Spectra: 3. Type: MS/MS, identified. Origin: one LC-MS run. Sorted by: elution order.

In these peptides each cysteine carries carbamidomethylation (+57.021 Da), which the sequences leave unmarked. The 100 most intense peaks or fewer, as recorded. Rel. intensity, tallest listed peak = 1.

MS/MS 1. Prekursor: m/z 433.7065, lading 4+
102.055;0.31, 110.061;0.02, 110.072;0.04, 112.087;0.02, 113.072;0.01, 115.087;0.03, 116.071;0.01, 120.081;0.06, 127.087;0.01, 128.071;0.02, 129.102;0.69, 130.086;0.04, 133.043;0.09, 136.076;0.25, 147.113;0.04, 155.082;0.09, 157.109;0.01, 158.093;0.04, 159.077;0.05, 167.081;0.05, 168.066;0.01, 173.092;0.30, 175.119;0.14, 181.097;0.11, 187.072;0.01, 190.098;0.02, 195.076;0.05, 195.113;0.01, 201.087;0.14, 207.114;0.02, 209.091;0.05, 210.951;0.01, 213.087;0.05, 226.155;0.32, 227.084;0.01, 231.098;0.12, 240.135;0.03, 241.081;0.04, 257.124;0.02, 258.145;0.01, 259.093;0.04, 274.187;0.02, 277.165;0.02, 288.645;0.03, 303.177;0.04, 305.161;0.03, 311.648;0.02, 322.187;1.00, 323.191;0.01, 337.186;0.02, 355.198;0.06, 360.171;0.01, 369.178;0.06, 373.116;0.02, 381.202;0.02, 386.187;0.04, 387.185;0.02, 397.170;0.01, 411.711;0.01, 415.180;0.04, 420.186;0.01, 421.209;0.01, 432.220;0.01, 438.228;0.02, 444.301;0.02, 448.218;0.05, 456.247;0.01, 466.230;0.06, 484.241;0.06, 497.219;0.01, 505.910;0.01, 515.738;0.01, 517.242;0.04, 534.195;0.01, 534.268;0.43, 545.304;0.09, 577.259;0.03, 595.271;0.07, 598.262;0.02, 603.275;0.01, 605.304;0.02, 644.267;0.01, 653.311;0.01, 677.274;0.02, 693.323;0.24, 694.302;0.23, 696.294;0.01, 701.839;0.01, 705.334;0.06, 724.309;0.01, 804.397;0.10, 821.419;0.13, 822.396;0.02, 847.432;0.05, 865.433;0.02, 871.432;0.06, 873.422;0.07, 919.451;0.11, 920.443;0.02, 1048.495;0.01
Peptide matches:
  AEEPKEEPKCPDFR: 99%
Elemental formula: C74H114N20O26S | Monoisotopic mass: 1730.7934 Da | From protein: Sec translocon accessory complex subunit YajC (yajC, A0A0B7GY68)
Peak assignments:
imm E	102.055
imm R-NH3	112.087
imm F	120.081
imm C(cam)	133.043
y1-H2O	157.109
y1-NH3	158.093
a2	173.092
y1	175.119
b2	201.087
int(PD)	213.087
int(PK)	226.155
int(EE-CO)	231.098
int(KE-H2O)	240.135
int(EE-H2O)	241.081
int(KE)	258.145
int(EE)	259.093
y2-NH3	305.161
y2	322.187
y2 isotope	323.191
int(EPK-H2O)	337.186
int(EPK)	355.198
int(KEE-H2O)	369.178
int(CPD)	373.116
int(PKC)	386.187
int(KEE)	387.185
y3-NH3	420.186
int(EEPK)	484.241
y8-H2O++	515.738
y4-NH3	517.242
y4	534.268
int(PKCPD)	598.262
y10++	653.311
y5-NH3	677.274
y11-NH3++	693.323
y5	694.302
y11++	701.839
y6-H2O	804.397
y6	822.396
y7	919.451
y8	1048.495

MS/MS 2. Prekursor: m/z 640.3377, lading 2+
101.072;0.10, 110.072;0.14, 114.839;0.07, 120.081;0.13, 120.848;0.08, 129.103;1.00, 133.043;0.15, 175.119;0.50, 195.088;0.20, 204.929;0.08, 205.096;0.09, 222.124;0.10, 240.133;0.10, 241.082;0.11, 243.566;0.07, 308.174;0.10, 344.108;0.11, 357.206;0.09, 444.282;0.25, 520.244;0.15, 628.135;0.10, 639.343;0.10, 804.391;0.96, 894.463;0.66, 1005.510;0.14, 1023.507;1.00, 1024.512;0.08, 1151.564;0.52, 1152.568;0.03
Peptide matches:
  KQEGGSEYIIR: 90%
Elemental formula: C55H90N16O19 | Monoisotopic mass: 1278.6568 Da | From protein: Hsp20/alpha crystallin family protein (FUT82_15025, A0A0B7GWC2)
Peak assignments:
imm Q	101.072
y1	175.119
b2-NH3	240.133
y8	894.463
y9-H2O	1005.510
y9	1023.507
y9 isotope	1024.512
y10	1151.564
y10 isotope	1152.568

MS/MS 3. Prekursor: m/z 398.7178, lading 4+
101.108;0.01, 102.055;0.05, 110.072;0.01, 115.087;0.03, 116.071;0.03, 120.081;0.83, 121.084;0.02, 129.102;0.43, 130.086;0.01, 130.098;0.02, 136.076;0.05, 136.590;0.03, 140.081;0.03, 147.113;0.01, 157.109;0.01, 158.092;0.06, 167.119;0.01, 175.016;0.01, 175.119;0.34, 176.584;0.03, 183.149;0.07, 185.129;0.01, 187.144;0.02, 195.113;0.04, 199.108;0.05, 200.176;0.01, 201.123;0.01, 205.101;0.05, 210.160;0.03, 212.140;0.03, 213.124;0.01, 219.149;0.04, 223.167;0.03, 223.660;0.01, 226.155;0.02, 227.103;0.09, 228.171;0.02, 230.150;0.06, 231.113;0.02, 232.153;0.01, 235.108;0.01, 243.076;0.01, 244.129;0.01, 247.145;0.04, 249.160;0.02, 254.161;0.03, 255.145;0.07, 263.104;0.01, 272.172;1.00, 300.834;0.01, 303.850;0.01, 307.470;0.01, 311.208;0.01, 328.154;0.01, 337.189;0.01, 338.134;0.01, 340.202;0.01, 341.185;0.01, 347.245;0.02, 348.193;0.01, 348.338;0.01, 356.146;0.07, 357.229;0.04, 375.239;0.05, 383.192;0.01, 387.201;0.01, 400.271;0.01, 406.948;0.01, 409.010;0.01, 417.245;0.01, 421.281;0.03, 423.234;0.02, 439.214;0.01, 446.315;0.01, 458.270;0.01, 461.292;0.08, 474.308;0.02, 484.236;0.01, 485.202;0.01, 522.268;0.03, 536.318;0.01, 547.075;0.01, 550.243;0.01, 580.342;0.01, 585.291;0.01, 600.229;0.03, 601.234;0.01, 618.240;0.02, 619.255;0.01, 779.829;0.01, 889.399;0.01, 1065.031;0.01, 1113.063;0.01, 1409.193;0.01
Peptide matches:
  KVFVTKPEEFDPR: 90%
Elemental formula: C74H114N18O21 | Monoisotopic mass: 1590.8406 Da | From protein: Class II fructose-1,6-bisphosphate aldolase (fba, A0A0B7GVL6)
Peak assignments:
a1	101.108
imm E	102.055
imm F	120.081
imm F isotope	121.084
y2++	136.590
y1-H2O	157.109
y1-NH3	158.092
y1	175.119
int(PE-CO)	199.108
a2	200.176
int(VT)	201.123
b2-H2O	210.160
int(TK-H2O)	212.140
int(VF-CO)	219.149
int(KP)	226.155
int(PE)	227.103
b2	228.171
int(TK)	230.150
int(FD-CO)	235.108
int(VF)	247.145
y2-H2O	254.161
y2-NH3	255.145
int(FD)	263.104
y2	272.172
int(PEE-H2O)	338.134
a3	347.245
int(FVT)	348.193
int(PEE)	356.146
b3-H2O	357.229
b3	375.239
y3	387.201
a4	446.315
b4	474.308
int(PEEFD)	618.240
y7	889.399

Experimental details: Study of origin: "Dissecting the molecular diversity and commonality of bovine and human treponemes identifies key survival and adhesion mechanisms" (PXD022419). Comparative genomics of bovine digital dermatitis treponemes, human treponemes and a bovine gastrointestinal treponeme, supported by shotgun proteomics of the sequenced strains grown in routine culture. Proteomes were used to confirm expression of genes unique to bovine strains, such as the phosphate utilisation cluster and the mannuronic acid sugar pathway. Conditions of this sample: material: cell pellet. Protein digestion was performed with trypsin. What were the spectra measured on? Q Exactive.